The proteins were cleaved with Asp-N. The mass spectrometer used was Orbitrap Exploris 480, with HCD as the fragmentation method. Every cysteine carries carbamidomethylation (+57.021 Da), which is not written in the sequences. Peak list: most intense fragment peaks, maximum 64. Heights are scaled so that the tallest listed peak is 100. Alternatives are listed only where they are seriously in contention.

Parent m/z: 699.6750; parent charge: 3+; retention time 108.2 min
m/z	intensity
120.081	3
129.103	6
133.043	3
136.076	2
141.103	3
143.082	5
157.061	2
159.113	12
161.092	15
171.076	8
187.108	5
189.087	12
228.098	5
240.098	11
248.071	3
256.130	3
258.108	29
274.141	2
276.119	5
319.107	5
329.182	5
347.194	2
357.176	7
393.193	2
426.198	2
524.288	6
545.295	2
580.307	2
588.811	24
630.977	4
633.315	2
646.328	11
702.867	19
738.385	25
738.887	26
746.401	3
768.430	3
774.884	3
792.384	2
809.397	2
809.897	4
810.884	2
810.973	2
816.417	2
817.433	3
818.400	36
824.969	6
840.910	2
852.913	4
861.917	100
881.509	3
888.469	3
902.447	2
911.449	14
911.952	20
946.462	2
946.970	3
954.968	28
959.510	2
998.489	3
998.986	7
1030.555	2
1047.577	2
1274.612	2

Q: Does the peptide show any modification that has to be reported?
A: No modification to report.

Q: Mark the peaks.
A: 393.193 y3; 1047.577 y10; 524.288 y10++; 588.811 y11++; 646.328 y12++; 702.867 y13++; 738.385 y14++; 818.400 y15++; 861.917 y16++; 911.449 y17++; 954.968 y18++; 998.489 y19++; 189.087 b2; 276.119 b3; 852.913 b17++; 633.315 y5-NH3; 746.401 y6-NH3; 817.433 y7-NH3; 888.469 y8-NH3; 959.510 y9-NH3; 1030.555 y10-NH3; 1274.612 y12-NH3; 809.397 y15-H2O++; 902.447 y17-H2O++; 946.462 y18-NH3++; 171.076 b2-H2O; 258.108 b3-H2O; 357.176 b4-H2O; 161.092 a2; 143.082 internal AA; 159.113 internal SV-CO; 187.108 internal SV; 248.071 internal SC; 256.130 internal SSV-H2O; 274.141 internal SSV; 319.107 internal SCA; 545.295 internal TRMR; 133.043 C(cam) immonium; 738.887 y14++ isotope; 911.952 y17++ isotope; 946.970 y18-NH3++ isotope; 998.986 y19++ isotope

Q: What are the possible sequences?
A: TSSVSCALDEAAAALTRMRS (almost certain)

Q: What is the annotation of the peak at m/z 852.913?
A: The peak at m/z 852.913 is assigned to b17++, which represents the first 17 residues (TSSVSCALDEAAAALTR), charge 2+.

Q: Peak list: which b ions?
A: b2, b3 and b17.

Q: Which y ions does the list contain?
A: y3, y10, y11, y12, y13, y14, y15, y16, y17, y18 and y19.

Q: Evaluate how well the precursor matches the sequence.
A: theoretical_mz=699.6736; error=+2.0 ppm.